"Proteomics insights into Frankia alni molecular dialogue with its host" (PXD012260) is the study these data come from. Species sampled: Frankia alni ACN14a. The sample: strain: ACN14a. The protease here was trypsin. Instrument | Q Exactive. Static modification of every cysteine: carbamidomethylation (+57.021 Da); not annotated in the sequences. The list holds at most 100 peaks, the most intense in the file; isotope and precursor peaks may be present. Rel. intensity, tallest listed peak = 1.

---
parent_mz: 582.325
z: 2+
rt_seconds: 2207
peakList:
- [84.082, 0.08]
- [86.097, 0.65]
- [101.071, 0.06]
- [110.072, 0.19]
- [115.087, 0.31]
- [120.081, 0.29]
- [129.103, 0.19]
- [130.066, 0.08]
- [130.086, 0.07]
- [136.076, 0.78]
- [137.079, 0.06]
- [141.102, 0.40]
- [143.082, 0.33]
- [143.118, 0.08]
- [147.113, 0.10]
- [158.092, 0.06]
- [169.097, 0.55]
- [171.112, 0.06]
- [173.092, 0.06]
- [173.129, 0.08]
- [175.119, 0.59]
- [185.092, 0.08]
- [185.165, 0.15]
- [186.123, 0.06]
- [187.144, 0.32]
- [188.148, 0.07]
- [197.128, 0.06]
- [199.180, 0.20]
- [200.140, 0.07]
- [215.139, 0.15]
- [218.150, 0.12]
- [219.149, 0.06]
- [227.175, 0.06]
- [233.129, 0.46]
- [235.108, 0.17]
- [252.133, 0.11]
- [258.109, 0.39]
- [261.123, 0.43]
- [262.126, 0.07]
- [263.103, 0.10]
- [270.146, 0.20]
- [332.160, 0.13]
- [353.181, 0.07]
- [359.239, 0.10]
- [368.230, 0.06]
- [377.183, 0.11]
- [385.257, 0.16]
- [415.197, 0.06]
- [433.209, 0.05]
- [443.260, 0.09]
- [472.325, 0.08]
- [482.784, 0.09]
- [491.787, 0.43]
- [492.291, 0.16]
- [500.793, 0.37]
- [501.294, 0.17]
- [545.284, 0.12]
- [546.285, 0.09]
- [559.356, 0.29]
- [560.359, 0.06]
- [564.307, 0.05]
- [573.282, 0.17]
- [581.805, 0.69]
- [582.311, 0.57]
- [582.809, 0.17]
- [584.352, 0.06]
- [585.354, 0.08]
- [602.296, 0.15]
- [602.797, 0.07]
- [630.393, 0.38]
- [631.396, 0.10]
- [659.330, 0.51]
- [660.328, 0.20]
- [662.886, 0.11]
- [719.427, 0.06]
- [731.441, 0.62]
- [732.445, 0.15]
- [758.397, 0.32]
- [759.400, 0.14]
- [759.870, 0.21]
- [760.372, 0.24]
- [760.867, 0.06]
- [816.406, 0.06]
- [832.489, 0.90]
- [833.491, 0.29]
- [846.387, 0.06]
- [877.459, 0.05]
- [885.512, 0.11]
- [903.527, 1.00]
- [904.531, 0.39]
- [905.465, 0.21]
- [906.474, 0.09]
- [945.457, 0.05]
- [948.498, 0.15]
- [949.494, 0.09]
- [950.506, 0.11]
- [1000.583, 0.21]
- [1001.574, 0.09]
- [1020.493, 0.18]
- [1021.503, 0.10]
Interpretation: YPATTASIALR, probability 99%
Elemental formula: C52H86N14O16 | Calculated mass: 1162.6346 Da | Explained intensity: 52% | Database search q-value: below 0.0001 | Source protein: Glycosyl transferase (FRAAL1237, Q0RRC2) | Organism: Frankia alni
Peak identities: 86.097 immonium L/I; 136.076 immonium Y; 137.079 immonium Y 13C; 141.102 internal-PA-CO; 158.092 y1-NH3; 169.097 internal-PA; 173.092 internal-AT; 175.119 y1; 233.129 a2; 252.133 internal-PAT-H2O; 261.123 b2; 262.126 b2 13C; 270.146 internal-PAT; 332.160 b3; 359.239 y3; 415.197 b4-H2O; 433.209 b4; 443.260 y9-H2O^2; 472.325 y4; 491.787 y10-H2O^2; 492.291 y10-H2O^2 13C; 500.793 y10^2; 501.294 y10^2 13C; 559.356 y5; 560.359 y5 13C; 630.393 y6; 631.396 y6 13C; 731.441 y7; 732.445 y7 13C; 832.489 y8; 833.491 y8 13C; 885.512 y9-H2O; 903.527 y9; 904.531 y9 13C; 1000.583 y10
Further peaks fit a co-eluting peptide: AADFVNCPLR, charge 2, m/z 581.79; its peaks: 143.082 b2; 258.109 b3; 385.257 y3; 545.284 y4; 659.330 y5; 758.397 y6; 905.465 y7; 1020.493 y8